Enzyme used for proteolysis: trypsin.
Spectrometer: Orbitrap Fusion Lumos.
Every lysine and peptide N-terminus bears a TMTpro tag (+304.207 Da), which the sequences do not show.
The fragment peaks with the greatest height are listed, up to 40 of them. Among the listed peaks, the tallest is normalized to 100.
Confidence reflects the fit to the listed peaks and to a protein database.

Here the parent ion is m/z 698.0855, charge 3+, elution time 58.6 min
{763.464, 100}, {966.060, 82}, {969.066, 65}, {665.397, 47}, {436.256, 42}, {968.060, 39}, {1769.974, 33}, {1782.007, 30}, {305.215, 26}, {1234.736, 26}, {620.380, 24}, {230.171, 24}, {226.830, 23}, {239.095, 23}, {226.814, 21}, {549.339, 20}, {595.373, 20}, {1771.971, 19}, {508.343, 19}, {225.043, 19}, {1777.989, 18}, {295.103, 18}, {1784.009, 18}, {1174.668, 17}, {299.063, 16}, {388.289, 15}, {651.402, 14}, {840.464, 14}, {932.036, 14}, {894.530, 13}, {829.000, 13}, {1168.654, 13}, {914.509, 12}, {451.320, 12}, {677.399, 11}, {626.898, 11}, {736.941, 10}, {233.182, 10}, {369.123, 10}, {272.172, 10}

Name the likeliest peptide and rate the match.
MLAGYGKPASGK
Confidence: confident

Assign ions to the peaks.
  305.215 cleaved tag
  436.256 b1+
  451.320 y1+
  508.343 y2+
  549.339 b2+
  595.373 y3+
  620.380 b3+
  626.898 y7++
  665.397 b7++
  677.399 b4+
  736.941 y9++
  763.464 y5+
  829.000 y11++
  840.464 b5+

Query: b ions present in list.
b1, b2, b3, b4, b5 and b7.